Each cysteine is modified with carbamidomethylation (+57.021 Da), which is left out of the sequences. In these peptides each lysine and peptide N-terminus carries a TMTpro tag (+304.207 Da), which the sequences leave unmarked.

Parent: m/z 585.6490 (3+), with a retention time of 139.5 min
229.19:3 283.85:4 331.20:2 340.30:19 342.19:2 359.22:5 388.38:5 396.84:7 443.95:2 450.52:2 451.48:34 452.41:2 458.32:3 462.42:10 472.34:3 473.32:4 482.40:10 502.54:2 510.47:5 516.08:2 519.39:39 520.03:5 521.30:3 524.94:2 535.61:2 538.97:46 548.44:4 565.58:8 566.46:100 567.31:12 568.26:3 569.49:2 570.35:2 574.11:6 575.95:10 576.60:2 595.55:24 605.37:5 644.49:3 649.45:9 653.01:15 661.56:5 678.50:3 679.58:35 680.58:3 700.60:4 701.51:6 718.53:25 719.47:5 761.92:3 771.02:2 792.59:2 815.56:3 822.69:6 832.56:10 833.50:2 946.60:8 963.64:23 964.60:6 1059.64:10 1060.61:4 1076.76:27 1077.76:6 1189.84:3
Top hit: MENYSFLDK
Estimated confidence: 85%
Runners-up: n/a
Theoretical neutral mass: 1753.9206 Da; Mass error: +2.6 ppm; Share of listed intensity explained: 55%; Cleavages seen: 5 of 8; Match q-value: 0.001; Protein match: Isoform 2 of Malignant T-cell-amplified sequence 1 (MCTS1, Q9ULC4-2); Order not fixed by the main ion series: M1-E2, Y4-F6
Identified fragments:
340.30	y3++ or b3++
451.48	y1
452.41	y1 M+1
538.97	y6++ or b6++
565.58	b2
566.46	y2
567.31	y2 M+1
595.55	b7++
653.01	b8++
679.58	y3
680.58	y3 M+1
1059.64	b6-NH3 or y6-NH3
1076.76	y6
1077.76	y6 M+1
1189.84	b7

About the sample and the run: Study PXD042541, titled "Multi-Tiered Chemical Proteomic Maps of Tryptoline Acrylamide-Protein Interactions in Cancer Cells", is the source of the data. The sample was taken from Homo sapiens. The sample: strain: Ramos; material: cells. The peptides come from proteins digested with trypsin. Fragmentation was carried out by CID. Expect fragment mass errors of up to 0.5 m/z.